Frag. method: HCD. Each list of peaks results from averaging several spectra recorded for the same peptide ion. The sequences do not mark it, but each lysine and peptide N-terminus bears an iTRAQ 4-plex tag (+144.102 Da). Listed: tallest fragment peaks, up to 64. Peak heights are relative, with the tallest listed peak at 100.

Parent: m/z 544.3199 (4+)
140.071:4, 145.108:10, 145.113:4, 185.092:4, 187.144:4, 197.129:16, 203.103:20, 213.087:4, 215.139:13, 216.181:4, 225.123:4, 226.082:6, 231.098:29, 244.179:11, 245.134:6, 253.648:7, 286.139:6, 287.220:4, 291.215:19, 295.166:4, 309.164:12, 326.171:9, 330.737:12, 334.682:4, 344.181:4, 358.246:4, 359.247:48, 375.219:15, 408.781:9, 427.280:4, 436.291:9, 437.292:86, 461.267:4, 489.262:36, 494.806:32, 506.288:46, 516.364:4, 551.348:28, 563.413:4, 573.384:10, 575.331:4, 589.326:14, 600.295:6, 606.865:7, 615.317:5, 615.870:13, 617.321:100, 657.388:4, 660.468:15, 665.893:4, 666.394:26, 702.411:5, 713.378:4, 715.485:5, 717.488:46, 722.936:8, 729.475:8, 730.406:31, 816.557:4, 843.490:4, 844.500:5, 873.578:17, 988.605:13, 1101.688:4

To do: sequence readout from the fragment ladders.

Precursor record: m/z 544.3199 | charge 4+ | neutral mass 2173.250 Da.

Take water plus a proton (19.018) as the start and read the y series from the C-terminus:
y1 291.215: +272.197 = K(+144.10)
y2 563.413: +272.198 = K(+144.10)
y3 660.468: +97.055 = P
y4 717.488: +57.020 = G
y5 816.557: +99.069 = V
y6 873.578: +57.021 = G
y7 988.605: +115.027 = D
y8 1101.688: +113.083 = L/I
Remaining mass between the last y ion and MH+: 1072.57 = a stretch that the mass alone does not identify

We read the b series from the N-terminus, starting from a proton (1.007):
b1 244.179: +243.172 = V with the terminal +144.10
b2 375.219: +131.040 = M
b3 489.262: +114.043 = N
b4 617.321: +128.059 = Q
b5 730.406: +113.085 = L/I
b6 843.490: +113.084 = L/I

The complement of y 1101.688 lies 230.09 from b 843.490: maybe E + T; order not shown

Reading, N- to C-terminus: VMNQLL<gap 230.09>LDGVGPKK (unresolved stretches are given as masses). Read L as L or I.

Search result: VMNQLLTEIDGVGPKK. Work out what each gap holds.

- TE: calculated 230.090, observed 230.09
Whole peptide: calculated 2173.251 Da, measured 2173.250.

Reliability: very high
What each peak is:
mz,ion
145.108,whole tag
187.144,int. LT-CO
197.129,int. LT-H2O
203.103,int. TE-CO
213.087,int. TE-H2O
215.139,int. LT
216.181,a1
231.098,int. TE
244.179,b1
286.139,int. IDG
291.215,y1
326.171,int. LTE-H2O
330.737,y3^2+
344.181,int. LTE
359.247,y4^2+
375.219,b2
408.781,y5^2+
427.280,int. GPK
437.292,y6^2+
461.267,a3
489.262,b3
494.806,y7^2+
551.348,y8^2+
563.413,y2
589.326,a4
600.295,b4-NH3
606.865,y9-H2O^2+
615.870,y9^2+
617.321,b4
657.388,y10-H2O^2+
660.468,y3
666.394,y10^2+
702.411,a5
713.378,b5-NH3
717.488,y4
722.936,y11^2+
730.406,b5
816.557,y5
843.490,b6
873.578,y6
988.605,y7
1101.688,y8